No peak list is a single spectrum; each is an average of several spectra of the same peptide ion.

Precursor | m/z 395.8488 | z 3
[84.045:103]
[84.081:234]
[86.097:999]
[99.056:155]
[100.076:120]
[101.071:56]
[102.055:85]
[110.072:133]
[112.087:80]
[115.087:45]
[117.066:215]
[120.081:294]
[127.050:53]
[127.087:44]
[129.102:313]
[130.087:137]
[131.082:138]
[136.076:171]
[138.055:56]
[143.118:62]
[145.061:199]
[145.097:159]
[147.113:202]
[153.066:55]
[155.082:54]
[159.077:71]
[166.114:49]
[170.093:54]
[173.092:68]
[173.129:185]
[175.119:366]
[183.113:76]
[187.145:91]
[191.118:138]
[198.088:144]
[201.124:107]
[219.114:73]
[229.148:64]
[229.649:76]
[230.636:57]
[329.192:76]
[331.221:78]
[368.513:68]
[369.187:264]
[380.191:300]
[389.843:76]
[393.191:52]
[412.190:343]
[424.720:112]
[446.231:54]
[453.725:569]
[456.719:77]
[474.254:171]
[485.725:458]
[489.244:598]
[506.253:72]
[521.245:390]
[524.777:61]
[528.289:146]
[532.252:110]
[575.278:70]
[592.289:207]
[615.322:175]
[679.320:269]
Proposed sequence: GSAFSM(+15.99)EERR
Chance of being right: 0.99
Mods: oxidation on M6
Molecular formula: C47H76N16O18S
Calculated mass: 1184.5244 Da
Share of listed intensity explained: 42%
Backbone bonds with an ion: 6 of 9
Source protein: NAD-dependent malic enzyme (maeA, P26616)
Position in protein: 29-38
Organism: Escherichia coli
Order taken from the database: G1-S2, S5-E7
Identified fragments:
84.045	E-H2O immonium
102.055	E immonium
112.087	R-NH3 immonium
117.066	a2
120.081	F immonium
127.050	b2-H2O
145.061	b2
166.114	y2 2+
175.119	y1
198.088	b3-H2O
230.636	y3 2+
331.221	y2
380.191	y6-CH4SO 2+
389.843	p-H2O 3+
412.190	y6 2+
453.725	y7-CH4SO 2+
485.725	y7 2+
489.244	y8-CH4SO 2+
521.245	y8 2+

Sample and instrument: This one is from Escherichia coli. Peptide fragmentation: HCD.